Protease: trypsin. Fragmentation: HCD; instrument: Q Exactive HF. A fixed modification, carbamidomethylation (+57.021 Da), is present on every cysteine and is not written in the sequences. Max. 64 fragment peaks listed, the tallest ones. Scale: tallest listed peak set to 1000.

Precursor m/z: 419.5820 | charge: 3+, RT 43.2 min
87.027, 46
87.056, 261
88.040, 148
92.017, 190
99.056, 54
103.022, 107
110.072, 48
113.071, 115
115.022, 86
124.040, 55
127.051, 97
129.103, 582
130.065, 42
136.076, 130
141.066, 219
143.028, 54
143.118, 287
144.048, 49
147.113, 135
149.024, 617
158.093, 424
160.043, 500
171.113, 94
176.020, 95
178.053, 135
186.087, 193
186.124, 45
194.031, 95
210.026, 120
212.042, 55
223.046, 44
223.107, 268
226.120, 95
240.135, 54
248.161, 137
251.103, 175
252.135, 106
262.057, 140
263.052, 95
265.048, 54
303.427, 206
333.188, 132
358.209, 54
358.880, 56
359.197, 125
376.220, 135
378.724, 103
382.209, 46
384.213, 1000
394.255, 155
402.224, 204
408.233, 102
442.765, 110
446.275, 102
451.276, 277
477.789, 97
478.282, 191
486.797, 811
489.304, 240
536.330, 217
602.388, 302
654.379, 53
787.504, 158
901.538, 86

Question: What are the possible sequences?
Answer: NAVANGKLIQTK (near certain)

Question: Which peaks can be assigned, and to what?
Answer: 87.056 a1 | 129.103 y1-H2O | 147.113 y1 | 158.093 a2 | 186.087 b2 | 248.161 y2 | 358.209 y3-H2O | 359.197 y3-NH3 | 376.220 y3 | 394.255 y7++ | 442.765 y8-NH3++ | 451.276 y8++ | 477.789 y9-H2O++ | 478.282 y9-NH3++ | 486.797 y9++ | 489.304 y4 | 536.330 y10++ | 602.388 y5 | 787.504 y7

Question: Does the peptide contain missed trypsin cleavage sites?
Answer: 1, C-terminal to K7.

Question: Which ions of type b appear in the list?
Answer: b2.